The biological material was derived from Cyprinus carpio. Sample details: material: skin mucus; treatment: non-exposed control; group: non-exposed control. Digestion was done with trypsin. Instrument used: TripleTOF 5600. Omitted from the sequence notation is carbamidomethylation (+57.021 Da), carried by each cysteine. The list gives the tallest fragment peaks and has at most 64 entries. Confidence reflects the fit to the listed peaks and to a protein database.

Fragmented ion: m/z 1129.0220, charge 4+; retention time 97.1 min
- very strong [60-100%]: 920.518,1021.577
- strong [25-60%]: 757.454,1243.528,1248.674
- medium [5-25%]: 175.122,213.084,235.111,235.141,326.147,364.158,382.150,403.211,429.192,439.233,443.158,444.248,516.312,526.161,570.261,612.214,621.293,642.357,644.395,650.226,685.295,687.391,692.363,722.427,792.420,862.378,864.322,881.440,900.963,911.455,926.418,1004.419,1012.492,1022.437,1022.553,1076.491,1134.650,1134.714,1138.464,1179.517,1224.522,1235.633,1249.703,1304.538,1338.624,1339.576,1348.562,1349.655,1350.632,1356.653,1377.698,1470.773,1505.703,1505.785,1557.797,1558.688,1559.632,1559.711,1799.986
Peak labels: 175.122 -> y1+ | 516.312 -> y4+ | 757.454 -> y6+ | 900.963 -> y15-NH3++ | 920.518 -> y7+ | 1021.577 -> y8+ | 1134.650 -> y9+ | 1243.528 -> b10+ | 1248.674 -> y10+ | 1338.624 -> b11-H2O+ | 1339.576 -> b11-NH3+ | 1348.562 -> b23++ | 1505.785 -> y12+ | 1558.688 -> b13+
First choice: GYFDEEM(+15.99)NKILSDPDDDTKGFFDPNTQENLTYLQLVER (90%)
PTMs: oxidation on M7
Elemental formula: C198H294N48O71S
Calculated mass: 4512.0591 Da
Backbone bonds with an ion: 11 of 37
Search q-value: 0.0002
Neutral mass: 4512.059 Da
Residues whose order the peaks leave open: G1-I10, L11-D13, P14-D23, P24-T26, Q27-E28, L33-Q34, L35-E37